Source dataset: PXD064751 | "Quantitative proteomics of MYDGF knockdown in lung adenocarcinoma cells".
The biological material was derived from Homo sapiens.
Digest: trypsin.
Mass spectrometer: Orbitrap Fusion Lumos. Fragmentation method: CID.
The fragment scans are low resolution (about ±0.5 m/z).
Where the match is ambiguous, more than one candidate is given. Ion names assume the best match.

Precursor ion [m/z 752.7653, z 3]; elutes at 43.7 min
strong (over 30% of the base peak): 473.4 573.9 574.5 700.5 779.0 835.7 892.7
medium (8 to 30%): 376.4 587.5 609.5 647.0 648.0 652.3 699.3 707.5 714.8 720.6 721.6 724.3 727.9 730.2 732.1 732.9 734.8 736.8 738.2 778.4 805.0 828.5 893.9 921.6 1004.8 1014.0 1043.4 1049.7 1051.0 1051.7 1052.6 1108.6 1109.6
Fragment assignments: y1 +K(tmt) (376.4), y2 +P (473.4), y3 +N (587.5), y4 +L (700.5), y7 +FFD (1109.6), b5++ (574.5), b7++ +FF (721.6), b8++ +D (779.0), b9++ +L (835.7), b10++ +N (892.7)
Potential peptides:
1. (tmt)-FK(tmt)YYSFFDLNPK(tmt)	confident
Elemental formula: C103[13C]12H165N18[15N]3O25
Mass error: +6.3 ppm
Matched intensity: 47%
Bond coverage: 6 of 11
Precursor neutral mass: 2255.274 Da